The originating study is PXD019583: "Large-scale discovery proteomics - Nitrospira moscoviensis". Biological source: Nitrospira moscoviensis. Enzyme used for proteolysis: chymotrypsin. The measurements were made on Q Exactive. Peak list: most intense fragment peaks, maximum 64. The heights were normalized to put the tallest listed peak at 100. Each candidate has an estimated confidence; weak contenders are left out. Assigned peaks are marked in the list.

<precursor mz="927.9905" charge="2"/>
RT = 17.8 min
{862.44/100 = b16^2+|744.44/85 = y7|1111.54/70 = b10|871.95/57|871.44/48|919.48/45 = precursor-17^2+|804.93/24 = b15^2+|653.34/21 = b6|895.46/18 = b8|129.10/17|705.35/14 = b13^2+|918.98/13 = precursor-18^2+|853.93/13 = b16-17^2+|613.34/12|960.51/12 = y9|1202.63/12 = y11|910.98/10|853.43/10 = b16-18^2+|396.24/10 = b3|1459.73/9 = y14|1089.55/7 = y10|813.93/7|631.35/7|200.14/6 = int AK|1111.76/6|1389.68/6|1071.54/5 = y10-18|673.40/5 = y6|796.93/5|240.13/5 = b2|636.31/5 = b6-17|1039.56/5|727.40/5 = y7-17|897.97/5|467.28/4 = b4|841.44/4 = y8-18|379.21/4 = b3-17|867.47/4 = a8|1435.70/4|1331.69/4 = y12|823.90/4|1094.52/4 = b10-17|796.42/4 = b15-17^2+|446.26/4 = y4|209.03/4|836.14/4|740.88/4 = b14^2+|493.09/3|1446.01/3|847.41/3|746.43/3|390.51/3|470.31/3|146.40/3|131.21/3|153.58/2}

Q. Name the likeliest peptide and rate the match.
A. (pyro)-QKRAGELETDAARAKDL
Confidence: secure, 99%

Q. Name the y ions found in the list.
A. y4, y6, y7, y9, y10, y11, y12 and y14.

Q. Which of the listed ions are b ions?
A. b2, b3, b4, b6, b8, b10, b13, b14, b15 and b16.